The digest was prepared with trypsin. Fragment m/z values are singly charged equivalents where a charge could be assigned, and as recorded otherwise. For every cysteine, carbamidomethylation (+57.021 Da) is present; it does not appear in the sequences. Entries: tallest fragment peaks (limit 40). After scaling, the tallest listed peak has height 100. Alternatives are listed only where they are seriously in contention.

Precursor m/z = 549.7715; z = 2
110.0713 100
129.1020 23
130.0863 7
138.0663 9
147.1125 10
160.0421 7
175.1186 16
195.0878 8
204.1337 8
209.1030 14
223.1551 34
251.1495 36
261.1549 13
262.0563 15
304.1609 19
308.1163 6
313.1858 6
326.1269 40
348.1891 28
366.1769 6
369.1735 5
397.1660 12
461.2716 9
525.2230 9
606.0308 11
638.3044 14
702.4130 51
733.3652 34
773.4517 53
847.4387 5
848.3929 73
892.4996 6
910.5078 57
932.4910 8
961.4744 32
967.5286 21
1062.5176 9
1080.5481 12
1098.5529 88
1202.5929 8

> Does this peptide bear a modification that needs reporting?
Affirmative: deamidation on N3.

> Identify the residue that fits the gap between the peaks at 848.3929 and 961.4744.
The observed gap, 113.0815, agrees with the residue mass of leucine or isoleucine (L/I), 113.0841.

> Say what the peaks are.
175.1186 [y1] | 733.3652 [y6] | 848.3929 [y7] | 961.4744 [y8] | 251.1495 [b2] | 366.1769 [b3] | 223.1551 [a2] | 110.0713 [imm H]

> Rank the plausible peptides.
#1 HLN[Deamidated]SICPTR, probability 99%

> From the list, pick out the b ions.
b2 and b3.